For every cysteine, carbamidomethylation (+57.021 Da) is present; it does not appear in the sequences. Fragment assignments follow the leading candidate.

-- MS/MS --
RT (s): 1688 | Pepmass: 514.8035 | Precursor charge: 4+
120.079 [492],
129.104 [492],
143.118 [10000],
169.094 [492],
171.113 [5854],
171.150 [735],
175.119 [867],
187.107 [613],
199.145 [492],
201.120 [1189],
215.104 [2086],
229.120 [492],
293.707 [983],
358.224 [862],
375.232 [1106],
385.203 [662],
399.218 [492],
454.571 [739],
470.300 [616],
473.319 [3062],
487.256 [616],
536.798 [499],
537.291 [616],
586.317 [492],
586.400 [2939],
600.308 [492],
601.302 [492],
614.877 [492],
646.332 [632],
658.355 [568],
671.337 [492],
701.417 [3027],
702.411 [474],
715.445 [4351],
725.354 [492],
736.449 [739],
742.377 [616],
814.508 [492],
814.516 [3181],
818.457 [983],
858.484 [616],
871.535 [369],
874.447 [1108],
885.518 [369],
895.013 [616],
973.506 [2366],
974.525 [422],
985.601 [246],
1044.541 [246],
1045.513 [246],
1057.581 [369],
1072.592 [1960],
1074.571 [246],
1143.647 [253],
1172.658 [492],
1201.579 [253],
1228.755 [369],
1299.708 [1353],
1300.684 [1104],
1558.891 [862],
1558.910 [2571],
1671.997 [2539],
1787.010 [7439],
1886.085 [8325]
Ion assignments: {"175.119": "y1 +R", "473.319": "y4 +GLK", "586.400": "y5 +L", "293.707": "y5^2", "715.445": "y6 +E", "358.224": "y6^2", "814.516": "y7 +V", "1228.755": "y11", "614.877": "y11^2", "736.449": "y13^2 +SR", "1558.910": "y14 +S", "1671.997": "y15 +L", "1787.010": "y16 +D", "1886.085": "y17 +V", "171.113": "b2 +AV", "385.203": "b4 +VD", "1072.592": "b10", "536.798": "b10^2", "143.118": "a2", "171.150": "int. VV-CO", "187.107": "int. VD-CO", "199.145": "int. VV", "215.104": "int. VD", "229.120": "int. DL", "120.079": "immonium F"}
Leading candidate: AVVDLSSRPFAVVELGLKR
Chance of being right: 99%
PTMs: none
Calculated mass: 2055.1841 Da
Mass error: +0.4 ppm
Explained intensity: 70%
Backbone bonds with an ion: 12 of 18
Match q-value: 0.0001
Order not fixed by the main ion series: A1-V2, S7-R8, P9-F10, A11-V12, G16-K18

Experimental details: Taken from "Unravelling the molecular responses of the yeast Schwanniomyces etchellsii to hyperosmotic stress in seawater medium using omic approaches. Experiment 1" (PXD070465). The sample: organism: Schwanniomyces etchellsii; strain: CECT 11406; material: yeast cells. The sample was digested using trypsin. Acquisition instrument: TripleTOF 6600+.